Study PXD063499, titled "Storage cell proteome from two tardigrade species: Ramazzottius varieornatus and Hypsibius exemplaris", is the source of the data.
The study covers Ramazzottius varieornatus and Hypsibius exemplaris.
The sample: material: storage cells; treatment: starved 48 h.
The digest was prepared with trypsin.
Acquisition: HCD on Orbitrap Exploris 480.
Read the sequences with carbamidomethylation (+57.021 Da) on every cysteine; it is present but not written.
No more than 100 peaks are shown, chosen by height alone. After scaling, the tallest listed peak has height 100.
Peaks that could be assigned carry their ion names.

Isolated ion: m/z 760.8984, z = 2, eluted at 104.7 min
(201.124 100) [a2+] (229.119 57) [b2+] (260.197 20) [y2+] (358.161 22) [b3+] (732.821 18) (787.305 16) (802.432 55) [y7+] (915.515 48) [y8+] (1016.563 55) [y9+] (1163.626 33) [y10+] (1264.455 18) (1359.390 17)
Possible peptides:
* DIEFTLGQEVEIK (prob. 99%)
Modified residues: none | Chemical formula: C68H109N15O24 | Error: +3.5 ppm | Intensity explained: 85% | Cleavages seen: 6 of 12 | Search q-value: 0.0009 | Order not shown by the fragments: D1-I2, G7-E11, I12-K13